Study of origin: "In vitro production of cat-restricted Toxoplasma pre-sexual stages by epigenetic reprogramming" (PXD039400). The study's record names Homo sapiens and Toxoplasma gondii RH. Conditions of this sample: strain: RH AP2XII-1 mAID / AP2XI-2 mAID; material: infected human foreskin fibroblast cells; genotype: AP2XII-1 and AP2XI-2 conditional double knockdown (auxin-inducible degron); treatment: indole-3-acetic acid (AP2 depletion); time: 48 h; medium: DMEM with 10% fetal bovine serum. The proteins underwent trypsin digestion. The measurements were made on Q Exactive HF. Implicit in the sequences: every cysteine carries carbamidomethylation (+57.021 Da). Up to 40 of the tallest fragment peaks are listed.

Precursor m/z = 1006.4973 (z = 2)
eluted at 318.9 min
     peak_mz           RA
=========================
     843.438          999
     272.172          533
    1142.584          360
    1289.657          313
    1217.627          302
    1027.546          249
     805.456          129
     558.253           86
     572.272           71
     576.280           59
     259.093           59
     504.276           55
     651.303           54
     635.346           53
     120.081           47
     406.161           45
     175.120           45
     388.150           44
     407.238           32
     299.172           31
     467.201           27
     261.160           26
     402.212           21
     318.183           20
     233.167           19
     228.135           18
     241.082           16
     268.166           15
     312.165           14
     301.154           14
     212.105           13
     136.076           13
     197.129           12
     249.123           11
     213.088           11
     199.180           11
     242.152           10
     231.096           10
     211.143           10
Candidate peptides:
- EEFLGFFDALPPYVDPR (99%)
Modified residues: none
Mass error: +3.6 ppm
Share of listed intensity explained: 71%
Cleavages seen: 7 of 16
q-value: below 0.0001
Protein match: DEAD/DEAH box helicase domain-containing protein (BN1205_032265, V5B415)
Neutral mass: 2010.980 Da
Order not shown by the fragments: L4-F6, D8-L10, P11-D15
Peak annotations: imm(F) 120.081; imm(Y) 136.076; y1 175.120; int. LP 211.143; int. DP 213.088; a2 231.096; int. FL-CO 233.167; b2-H2O 241.082; b2 259.093; int. FL 261.160; y2 272.172; int. FLG 318.183; b3-H2O 388.150; b3 406.161; b5-H2O 558.253; int. PPYVD 572.272; y7 843.438; y10 1142.584; y11 1289.657